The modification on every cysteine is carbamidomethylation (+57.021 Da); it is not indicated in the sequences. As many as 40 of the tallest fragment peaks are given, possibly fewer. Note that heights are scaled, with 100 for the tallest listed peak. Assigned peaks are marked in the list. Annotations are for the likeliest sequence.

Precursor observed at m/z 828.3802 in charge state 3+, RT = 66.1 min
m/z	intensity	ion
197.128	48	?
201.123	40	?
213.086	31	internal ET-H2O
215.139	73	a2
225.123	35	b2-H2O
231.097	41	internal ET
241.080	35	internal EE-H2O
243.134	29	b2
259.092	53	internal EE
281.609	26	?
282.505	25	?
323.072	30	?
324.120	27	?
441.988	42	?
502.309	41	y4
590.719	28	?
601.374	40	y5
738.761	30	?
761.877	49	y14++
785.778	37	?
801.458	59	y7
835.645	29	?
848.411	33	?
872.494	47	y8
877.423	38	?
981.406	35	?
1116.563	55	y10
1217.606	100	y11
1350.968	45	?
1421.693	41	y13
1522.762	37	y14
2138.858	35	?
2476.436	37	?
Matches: {"ELEETETETGFTEDAAEVQARK": 0.90}
Precursor error: -6.4 ppm; Intensity explained: 57%; Cleavages seen: 9 of 21; Order not fixed by the main ion series: E1-L2, E3-E8, G10-F11, E13-D14, A16-E17, Q19-K22

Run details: Taxonomy: Sparus aurata. The sample: material: skin mucus; treatment: hypoxia. Enzymatic digestion was performed using trypsin. Mass spectrometer: Q Exactive.